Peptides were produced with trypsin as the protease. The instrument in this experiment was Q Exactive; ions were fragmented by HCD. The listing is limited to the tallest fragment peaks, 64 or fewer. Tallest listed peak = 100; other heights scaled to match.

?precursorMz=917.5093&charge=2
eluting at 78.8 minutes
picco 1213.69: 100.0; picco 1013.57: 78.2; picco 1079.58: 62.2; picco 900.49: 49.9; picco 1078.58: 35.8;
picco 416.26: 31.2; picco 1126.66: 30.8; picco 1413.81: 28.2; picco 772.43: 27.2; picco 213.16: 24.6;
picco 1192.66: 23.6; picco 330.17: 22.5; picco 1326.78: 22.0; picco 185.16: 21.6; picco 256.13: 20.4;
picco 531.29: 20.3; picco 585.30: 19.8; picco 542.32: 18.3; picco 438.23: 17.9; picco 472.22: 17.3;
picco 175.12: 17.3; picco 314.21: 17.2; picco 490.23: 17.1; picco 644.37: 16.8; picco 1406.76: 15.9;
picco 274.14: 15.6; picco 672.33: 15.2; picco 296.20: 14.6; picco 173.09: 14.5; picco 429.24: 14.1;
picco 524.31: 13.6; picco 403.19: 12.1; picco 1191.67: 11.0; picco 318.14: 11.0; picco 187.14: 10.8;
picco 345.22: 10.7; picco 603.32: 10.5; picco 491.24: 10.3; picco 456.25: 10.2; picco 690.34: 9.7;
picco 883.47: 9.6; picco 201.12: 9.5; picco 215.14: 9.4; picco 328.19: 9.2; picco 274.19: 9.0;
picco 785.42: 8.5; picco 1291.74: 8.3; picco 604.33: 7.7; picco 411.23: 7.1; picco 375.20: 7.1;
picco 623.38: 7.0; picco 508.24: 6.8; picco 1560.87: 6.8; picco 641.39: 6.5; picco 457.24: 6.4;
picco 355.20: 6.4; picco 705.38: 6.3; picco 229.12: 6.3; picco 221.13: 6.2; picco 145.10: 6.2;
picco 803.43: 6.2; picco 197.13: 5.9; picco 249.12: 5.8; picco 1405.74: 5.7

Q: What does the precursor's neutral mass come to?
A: 1833.004 Da, i.e. (m/z − 1.00728) × 2.

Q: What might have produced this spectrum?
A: TATFSISILQQIDAAVR [almost certain]

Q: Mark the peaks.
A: 175.12 (y1), 274.19 (y2), 345.22 (y3), 416.26 (y4), 531.29 (y5), 644.37 (y6), 772.43 (y7), 900.49 (y8), 1013.57 (y9), 1126.66 (y10), 1213.69 (y11), 1326.78 (y12), 1413.81 (y13), 1560.87 (y14), 173.09 (b2), 274.14 (b3), 508.24 (b5), 883.47 (y8-NH3), 256.13 (b3-H2O), 403.19 (b4-H2O), 490.23 (b5-H2O), 603.32 (b6-H2O), 690.34 (b7-H2O), 803.43 (b8-H2O), 145.10 (a2), 201.12 (SI internal), 221.13 (TF-CO internal), 229.12 (ID internal), 249.12 (TF internal), 296.20 (ISI-H2O internal), 314.21 (ISI internal)

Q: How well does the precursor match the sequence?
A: The error is +2.4 ppm, given a calculated m/z of 917.5071.

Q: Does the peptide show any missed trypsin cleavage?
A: Missed cleavages: none.

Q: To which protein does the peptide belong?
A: Eukaryotic initiation factor 4A (PSYICH_LOCUS13145, A0A9P0GLY0), residues 98 to 114.

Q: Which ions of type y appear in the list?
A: y1, y2, y3, y4, y5, y6, y7, y8, y9, y10, y11, y12, y13 and y14.